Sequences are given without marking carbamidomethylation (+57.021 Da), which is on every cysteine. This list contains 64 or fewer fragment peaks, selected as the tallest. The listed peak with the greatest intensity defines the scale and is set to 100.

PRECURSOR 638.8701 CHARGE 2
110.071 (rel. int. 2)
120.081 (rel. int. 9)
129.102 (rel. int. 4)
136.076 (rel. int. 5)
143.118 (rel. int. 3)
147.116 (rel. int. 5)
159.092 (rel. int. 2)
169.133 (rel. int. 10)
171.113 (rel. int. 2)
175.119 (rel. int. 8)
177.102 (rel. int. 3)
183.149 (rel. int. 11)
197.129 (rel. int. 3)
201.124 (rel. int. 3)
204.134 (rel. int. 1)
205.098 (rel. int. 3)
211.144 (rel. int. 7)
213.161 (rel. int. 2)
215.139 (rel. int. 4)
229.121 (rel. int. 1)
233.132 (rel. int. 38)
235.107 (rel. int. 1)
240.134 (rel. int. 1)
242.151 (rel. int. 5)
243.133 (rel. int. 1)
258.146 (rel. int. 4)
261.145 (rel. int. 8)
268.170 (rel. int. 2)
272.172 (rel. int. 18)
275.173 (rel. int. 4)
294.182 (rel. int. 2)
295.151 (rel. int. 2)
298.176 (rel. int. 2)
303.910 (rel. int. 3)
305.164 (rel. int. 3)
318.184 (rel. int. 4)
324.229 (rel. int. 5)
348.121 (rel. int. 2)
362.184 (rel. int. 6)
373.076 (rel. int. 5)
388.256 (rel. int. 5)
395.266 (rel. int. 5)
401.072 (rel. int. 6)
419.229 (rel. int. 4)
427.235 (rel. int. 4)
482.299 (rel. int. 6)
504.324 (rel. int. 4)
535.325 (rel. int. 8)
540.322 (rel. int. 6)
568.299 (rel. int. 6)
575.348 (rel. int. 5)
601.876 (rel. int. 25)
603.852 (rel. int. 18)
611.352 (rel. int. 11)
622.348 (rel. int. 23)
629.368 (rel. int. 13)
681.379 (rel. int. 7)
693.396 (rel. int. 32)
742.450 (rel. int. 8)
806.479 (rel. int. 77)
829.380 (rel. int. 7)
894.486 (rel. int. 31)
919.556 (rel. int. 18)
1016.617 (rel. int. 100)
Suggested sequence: M[+15.9949]LPILASFLQK
Confidence: almost certain, 99%
Formula: C60H101N13O15S
Intensity explained: 57%
Bonds covered: 7 of 10
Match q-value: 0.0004
Observed mass: 1275.726 Da
Order not fixed by the main ion series: M1-L2, A6-S7, Q10-K11
Peak identities:
m/z 120.081: imm(F)
m/z 129.102: y1-H2O
m/z 183.149: int. LP-CO
m/z 197.129: b2-CH4SO
m/z 211.144: int. LP
m/z 233.132: a2
m/z 235.107: int. SF
m/z 242.151: int. LQ
m/z 258.146: y2-NH3
m/z 275.173: y2
m/z 294.182: b3-CH4SO
m/z 324.229: int. LPI
m/z 388.256: y3
m/z 395.266: int. PILA
m/z 419.229: int. LASF
m/z 482.299: int. PILAS
m/z 535.325: y4
m/z 629.368: int. PILASF
m/z 693.396: y6
m/z 806.479: y7
m/z 919.556: y8
m/z 1016.617: y9

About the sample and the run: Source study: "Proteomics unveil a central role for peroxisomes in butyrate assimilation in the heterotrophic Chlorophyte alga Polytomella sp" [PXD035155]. The biological material was derived from Polytomella sp. SAG 198.80. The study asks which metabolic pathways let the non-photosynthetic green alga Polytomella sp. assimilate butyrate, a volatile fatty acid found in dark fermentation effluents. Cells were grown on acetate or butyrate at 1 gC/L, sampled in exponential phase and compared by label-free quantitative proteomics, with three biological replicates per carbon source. Sample conditions: strain: SAG 198.80; material: cells; medium: HAP medium with acetate (1 gC/L); time: exponential growth phase. The digest was prepared with trypsin. Spectra from Q Exactive HF.